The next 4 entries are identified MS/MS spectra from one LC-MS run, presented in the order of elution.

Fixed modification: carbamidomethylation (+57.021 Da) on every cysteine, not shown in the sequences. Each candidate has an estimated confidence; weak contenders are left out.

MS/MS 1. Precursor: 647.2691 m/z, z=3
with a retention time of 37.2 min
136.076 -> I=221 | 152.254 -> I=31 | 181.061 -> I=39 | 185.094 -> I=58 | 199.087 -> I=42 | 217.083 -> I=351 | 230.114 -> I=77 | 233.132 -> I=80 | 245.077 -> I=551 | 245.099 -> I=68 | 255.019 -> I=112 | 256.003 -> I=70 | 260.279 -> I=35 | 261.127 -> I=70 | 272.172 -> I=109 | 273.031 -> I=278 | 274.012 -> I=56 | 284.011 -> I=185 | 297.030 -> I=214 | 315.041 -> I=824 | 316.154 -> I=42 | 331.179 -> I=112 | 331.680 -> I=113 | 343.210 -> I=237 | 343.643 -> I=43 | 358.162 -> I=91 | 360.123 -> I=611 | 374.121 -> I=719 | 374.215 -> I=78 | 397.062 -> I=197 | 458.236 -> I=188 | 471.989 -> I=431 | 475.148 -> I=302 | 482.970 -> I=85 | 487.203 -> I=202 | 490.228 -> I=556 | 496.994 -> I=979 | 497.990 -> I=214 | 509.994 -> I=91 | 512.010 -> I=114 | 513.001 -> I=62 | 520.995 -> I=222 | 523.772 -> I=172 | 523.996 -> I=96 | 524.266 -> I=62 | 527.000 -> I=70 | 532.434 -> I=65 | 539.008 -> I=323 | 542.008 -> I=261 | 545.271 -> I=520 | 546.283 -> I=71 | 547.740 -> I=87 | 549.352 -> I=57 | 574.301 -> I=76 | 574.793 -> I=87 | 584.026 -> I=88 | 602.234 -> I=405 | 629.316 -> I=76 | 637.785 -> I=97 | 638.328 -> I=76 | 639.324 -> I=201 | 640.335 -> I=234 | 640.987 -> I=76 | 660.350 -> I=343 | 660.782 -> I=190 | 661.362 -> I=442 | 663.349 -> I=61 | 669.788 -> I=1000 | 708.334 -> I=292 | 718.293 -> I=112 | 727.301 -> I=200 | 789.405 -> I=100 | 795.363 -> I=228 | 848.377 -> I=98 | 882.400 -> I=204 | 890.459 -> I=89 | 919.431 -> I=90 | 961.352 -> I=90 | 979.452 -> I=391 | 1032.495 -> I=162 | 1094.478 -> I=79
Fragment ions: 136.076 imm(Y) | 185.094 int PS | 217.083 a2 | 245.077 b2 | 245.099 int PM(+15.99) | 272.172 y2 | 343.210 y3 | 358.162 int ELD | 360.123 int DPM(+15.99) | 374.121 b3 | 458.236 y4 | 475.148 int DPM(+15.99)D | 487.203 b4 | 490.228 y9²⁺ | 545.271 y5 | 547.740 y10²⁺ | 602.234 b5 | 637.785 y12-CH4SO²⁺ | 660.782 y12-H2O²⁺ | 669.788 y12²⁺ | 708.334 y6 | 718.293 y13-H2O²⁺ | 727.301 y13²⁺ | 795.363 y7 | 848.377 y15²⁺ | 882.400 y8 | 961.352 b8 | 979.452 y9 | 1094.478 y10
Matches: {"DEELDPM(+15.99)DPSSYSDAPR": 0.99}
Backbone bonds with an ion: 13 of 16

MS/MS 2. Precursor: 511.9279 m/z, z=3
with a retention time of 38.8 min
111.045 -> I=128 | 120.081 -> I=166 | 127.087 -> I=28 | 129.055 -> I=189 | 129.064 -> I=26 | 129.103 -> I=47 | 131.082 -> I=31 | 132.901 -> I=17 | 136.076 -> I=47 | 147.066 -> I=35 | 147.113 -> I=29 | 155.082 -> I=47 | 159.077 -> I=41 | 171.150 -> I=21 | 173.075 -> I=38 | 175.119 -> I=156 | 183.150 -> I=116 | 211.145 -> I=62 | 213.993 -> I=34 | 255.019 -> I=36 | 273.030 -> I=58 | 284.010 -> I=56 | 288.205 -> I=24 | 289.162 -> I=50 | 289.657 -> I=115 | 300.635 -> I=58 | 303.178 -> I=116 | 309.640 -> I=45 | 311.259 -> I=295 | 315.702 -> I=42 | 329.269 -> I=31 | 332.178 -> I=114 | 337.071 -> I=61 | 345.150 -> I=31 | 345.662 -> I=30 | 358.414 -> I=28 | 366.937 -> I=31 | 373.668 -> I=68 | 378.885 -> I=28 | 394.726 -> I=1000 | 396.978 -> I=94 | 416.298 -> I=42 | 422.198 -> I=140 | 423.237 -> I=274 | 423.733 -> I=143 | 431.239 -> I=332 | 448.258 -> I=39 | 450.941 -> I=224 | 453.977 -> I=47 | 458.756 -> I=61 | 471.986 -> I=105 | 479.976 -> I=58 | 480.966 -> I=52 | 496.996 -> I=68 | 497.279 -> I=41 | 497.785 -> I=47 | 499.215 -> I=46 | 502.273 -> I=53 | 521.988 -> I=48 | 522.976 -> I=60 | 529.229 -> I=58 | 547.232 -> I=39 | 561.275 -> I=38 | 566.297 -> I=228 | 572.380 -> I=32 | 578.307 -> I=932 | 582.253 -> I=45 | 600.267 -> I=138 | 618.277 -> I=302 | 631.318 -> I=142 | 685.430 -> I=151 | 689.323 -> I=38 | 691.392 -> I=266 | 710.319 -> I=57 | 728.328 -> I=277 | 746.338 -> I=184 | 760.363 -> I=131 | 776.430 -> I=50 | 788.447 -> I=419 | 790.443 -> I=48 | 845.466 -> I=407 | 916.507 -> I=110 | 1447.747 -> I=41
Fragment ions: 120.081 imm(F) | 127.087 int GP-CO | 131.082 a2 | 155.082 int GP | 159.077 b2 | 175.119 y1 | 183.150 int PL-CO | 211.145 int PL | 289.657 y4²⁺ | 303.178 y2 | 394.726 y6²⁺ | 423.237 y7²⁺ | 431.239 y3 | 458.756 y8²⁺ | 529.229 b6-H2O | 547.232 b6 | 561.275 y4-NH3 | 578.307 y4 | 600.267 b7-H2O | 618.277 b7 | 691.392 y5 | 728.328 b9-H2O | 746.338 b9 | 788.447 y6 | 845.466 y7 | 916.507 y8
Matches: {"TGADTTAAGPLFQQR": 0.99}
Backbone bonds with an ion: 10 of 14

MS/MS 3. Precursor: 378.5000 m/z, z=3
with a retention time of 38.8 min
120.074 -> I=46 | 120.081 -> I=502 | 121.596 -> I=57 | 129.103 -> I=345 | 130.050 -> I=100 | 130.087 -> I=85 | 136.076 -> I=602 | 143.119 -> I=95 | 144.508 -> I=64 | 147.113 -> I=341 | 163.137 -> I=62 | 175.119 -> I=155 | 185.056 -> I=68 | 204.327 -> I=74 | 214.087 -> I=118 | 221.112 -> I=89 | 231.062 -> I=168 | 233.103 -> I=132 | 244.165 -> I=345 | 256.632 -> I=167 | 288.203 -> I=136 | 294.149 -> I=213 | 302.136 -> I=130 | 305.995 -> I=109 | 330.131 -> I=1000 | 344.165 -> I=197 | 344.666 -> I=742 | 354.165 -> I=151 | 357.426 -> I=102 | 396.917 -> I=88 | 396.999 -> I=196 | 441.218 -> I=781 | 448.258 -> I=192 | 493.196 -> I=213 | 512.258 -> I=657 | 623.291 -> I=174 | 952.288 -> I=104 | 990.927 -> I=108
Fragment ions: 120.081 imm(F) | 129.103 y1-H2O | 130.087 y1-NH3 | 136.076 imm(Y) | 147.113 y1 | 221.112 y3²⁺ | 231.062 b2 | 256.632 y4²⁺ | 294.149 y2 | 302.136 a3 | 330.131 b3 | 441.218 y3 | 448.258 y4-CH4SO | 493.196 b4 | 512.258 y4 | 623.291 y5-H2O
Matches: {"DDVYEAFM(+15.99)K": 0.99}
Backbone bonds with an ion: 7 of 8

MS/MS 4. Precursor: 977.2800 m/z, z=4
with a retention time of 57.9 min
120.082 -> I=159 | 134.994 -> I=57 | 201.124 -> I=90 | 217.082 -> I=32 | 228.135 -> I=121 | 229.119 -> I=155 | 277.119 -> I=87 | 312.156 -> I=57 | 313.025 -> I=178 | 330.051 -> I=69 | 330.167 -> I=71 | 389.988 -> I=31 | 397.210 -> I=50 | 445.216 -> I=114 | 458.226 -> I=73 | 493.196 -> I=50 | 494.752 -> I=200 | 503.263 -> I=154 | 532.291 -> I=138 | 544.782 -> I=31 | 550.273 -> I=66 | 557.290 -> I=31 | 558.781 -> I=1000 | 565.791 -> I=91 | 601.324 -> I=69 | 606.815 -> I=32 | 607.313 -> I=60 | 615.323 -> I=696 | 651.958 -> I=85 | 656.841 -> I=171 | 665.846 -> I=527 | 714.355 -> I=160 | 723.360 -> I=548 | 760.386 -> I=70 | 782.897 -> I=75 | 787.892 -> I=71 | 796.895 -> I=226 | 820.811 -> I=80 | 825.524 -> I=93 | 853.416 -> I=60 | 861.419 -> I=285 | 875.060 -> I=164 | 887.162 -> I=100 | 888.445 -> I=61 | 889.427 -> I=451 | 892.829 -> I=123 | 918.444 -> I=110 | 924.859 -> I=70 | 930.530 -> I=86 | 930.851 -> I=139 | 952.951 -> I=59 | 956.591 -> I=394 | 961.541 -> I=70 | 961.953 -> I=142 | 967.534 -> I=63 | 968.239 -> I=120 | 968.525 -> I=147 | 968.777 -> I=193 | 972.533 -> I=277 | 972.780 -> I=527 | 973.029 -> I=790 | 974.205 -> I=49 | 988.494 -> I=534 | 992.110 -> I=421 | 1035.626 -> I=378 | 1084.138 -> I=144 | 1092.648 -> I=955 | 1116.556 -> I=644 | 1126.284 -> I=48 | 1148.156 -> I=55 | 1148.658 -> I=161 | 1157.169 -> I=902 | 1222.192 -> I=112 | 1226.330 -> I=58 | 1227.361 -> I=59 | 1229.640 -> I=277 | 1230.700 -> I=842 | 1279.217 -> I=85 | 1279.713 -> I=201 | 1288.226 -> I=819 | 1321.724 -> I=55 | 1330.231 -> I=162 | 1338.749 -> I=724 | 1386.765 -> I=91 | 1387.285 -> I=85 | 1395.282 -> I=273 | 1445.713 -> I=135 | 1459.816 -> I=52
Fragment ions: 120.082 imm(F) | 201.124 a2 | 217.082 int TD | 228.135 int VQ | 229.119 b2 | 277.119 int EF | 312.156 int LTD-H2O | 330.167 int LTD | 397.210 y3 | 445.216 b7²⁺ | 458.226 int QLTD | 493.196 int TDFE | 494.752 b8²⁺ | 532.291 b4 | 550.273 b9-NH3²⁺ | 558.781 b9²⁺ | 606.815 b10-NH3²⁺ | 607.313 b10-NH3²⁺ iso1 | 615.323 b10²⁺ | 656.841 b11-H2O²⁺ | 665.846 b11²⁺ | 714.355 b12-H2O²⁺ | 723.360 b12²⁺ | 760.386 b6 | 787.892 b13-H2O²⁺ | 796.895 b13²⁺ | 820.811 y21³⁺ | 825.524 y14²⁺ | 861.419 b14²⁺ | 875.060 y15²⁺ | 889.427 b7 | 892.829 y23³⁺ | 918.444 b15²⁺ | 930.530 y24³⁺ | 952.951 b16-H2O²⁺ | 956.591 y16²⁺ | 961.953 b16²⁺ | 972.533 precursor-H2O⁴⁺ | 972.780 precursor-NH3⁴⁺ | 973.029 precursor-NH3⁴⁺ iso1 | 988.494 b8 | 992.110 y17²⁺ | 1035.626 y18²⁺ | 1084.138 y19-NH3²⁺ | 1092.648 y19²⁺ | 1116.556 b9 | 1148.156 y20-H2O²⁺ | 1148.658 y20-NH3²⁺ | 1157.169 y20²⁺ | 1222.192 y21-NH3²⁺ | 1226.330 y31³⁺ | 1229.640 b10 | 1230.700 y21²⁺ | 1279.217 y22-H2O²⁺ | 1279.713 y22-NH3²⁺ | 1288.226 y22²⁺ | 1330.231 y23-NH3²⁺ | 1338.749 y23²⁺ | 1386.765 y24-NH3²⁺ | 1395.282 y24²⁺ | 1445.713 b12
Matches: {"VEFRPMEVQLTDFENSAYVVFVVLLTRVILSYK via the M+1 peak": 0.90}
Backbone bonds with an ion: 17 of 32

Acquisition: This one is from Homo sapiens. Proteins were proteolysed with trypsin. The method of fragmentation was HCD.